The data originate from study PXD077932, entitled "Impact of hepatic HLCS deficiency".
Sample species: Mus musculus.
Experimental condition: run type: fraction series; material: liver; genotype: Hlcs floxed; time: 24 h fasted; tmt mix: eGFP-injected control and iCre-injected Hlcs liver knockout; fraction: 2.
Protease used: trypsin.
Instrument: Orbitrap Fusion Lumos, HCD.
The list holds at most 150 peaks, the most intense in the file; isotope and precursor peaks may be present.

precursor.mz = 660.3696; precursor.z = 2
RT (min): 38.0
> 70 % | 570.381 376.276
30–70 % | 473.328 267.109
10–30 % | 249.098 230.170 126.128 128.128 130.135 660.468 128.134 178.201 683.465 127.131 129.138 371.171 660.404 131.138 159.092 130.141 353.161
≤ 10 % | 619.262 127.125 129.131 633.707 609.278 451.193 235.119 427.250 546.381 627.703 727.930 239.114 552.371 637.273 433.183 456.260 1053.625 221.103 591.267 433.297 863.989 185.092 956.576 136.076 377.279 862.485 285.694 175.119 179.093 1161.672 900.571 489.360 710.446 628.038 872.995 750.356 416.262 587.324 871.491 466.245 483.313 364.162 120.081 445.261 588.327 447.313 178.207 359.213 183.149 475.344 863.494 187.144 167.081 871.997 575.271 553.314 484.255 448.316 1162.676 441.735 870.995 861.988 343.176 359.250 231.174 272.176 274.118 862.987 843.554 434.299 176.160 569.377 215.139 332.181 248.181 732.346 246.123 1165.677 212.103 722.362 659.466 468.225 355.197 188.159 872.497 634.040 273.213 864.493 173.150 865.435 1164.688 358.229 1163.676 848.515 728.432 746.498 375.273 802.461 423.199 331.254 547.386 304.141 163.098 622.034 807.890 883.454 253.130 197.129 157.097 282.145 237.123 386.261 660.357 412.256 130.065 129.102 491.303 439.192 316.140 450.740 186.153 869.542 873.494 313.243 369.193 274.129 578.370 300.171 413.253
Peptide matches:
1. (+42.01)-SHPSWLPPK(+229.16) (confident)
Modified residues: acetylation on the N-terminus and a TMT 6/10/11-plex tag on K9
Chemical formula: C60[13C]4H95N14[15N]O15
Calculated mass: 1318.7237 Da
Precursor mass error: +0.7 ppm
Protein's organism: Mus musculus
Observed mass: 1318.725 Da
Order taken from the database: S1-H2
Ions assigned: y3 = 570.38, y1 = 376.28, y2 = 473.33, b2 = 267.11, b2-H2O = 249.10, cleaved tag = 230.17, tag reporter = 126.13, tag reporter = 128.13, tag reporter = 130.14, tag reporter = 128.13, y4 = 683.47, tag reporter = 127.13, tag reporter = 129.14, internal PSW = 371.17, tag reporter = 131.14, imm W = 159.09, tag reporter = 130.14, internal PSW-H2O = 353.16, b5-H2O = 619.26, tag reporter = 127.13, tag reporter = 129.13, a5 = 609.28, b4 = 451.19, internal HP = 235.12, a2 = 239.11, y3-H2O = 552.37, b5 = 637.27, b4-H2O = 433.18, y7 = 1053.63, internal PS = 185.09, y6 = 956.58, y1 iso1 = 377.28, b6 = 750.36, b3 = 364.16, internal PS-H2O = 167.08, internal PSWL = 484.26, y1-NH3 = 359.25, cleaved tag iso1 = 231.17, internal WL-CO = 272.18, internal SW = 274.12, b6-H2O = 732.35, internal SW-CO = 246.12, a6 = 722.36, a4 = 423.20, internal PS-CO = 157.10, y5 = 869.54, internal WL = 300.17